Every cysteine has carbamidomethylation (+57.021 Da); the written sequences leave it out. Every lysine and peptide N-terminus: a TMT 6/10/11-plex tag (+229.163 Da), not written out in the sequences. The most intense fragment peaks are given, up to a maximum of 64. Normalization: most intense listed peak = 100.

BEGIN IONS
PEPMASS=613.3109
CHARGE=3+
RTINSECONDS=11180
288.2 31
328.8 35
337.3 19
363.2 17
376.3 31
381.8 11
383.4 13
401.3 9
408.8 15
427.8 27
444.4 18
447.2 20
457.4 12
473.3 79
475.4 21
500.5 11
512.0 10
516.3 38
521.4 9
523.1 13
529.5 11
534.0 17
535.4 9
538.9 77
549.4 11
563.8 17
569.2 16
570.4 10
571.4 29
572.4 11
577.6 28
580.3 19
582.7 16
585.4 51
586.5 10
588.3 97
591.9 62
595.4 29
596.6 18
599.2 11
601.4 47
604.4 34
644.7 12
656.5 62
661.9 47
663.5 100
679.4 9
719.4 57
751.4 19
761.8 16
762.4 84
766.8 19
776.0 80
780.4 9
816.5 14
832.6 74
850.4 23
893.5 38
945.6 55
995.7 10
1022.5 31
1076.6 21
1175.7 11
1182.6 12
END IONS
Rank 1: VQQACEMVM(ox)DILR
Confidence in the match: firm, 99%
Not ruled out: -
Modified residues: oxidation on M9
Molecular formula: C73[13C]4H133N20[15N]O24S3
Theoretical neutral mass: 1836.9099 Da
Precursor error: +0.5 ppm
Bond coverage: 11 of 12
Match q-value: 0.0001
Protein: Far upstream element-binding protein 2 (KHSRP, Q92945)
Protein positions: 292-304
Precursor neutral mass: 1836.911 Da
Fragment ions: 663.5 (y5) | 588.3 (b8++) | 762.4 (y6) | 776.0 (b11++) | 473.3 (b6++) | 538.9 (b7++) | 832.6 (b12++) | 656.5 (b4) | 591.9 (y9++) | 719.4 (b10++) | 945.6 (b6) | 585.4 (b3) | 661.9 (b9++) | 516.3 (y4) | 893.5 (y7) | 288.2 (y2) | 1022.5 (y8) | 1076.6 (b7) | 447.2 (y7++) | 816.5 (b5) | 1182.6 (y9) | 457.4 (b2) | 381.8 (y6++) | 1175.7 (b8) | 512.0 (y8++) | 586.5 (b3 13C) | 401.3 (y3)

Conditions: The specimen is from Homo sapiens. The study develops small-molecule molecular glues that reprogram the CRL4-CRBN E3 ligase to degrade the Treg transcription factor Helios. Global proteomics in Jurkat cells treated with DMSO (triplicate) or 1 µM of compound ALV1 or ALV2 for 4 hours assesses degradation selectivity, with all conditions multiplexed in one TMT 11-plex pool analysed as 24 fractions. Sample conditions: run type: fraction series; strain: Jurkat; material: cells; health: T-cell acute lymphoblastic leukemia cell line; time: 4 hours; tmt channels: vehicle (DMSO) x3, ALV1 1 µM, ALV2 1 µM; fraction: 11. For digestion, trypsin was used. The instrument in this experiment was Orbitrap Fusion Lumos; ions were fragmented by CID. MS2 resolution: low (0.5 m/z tolerance).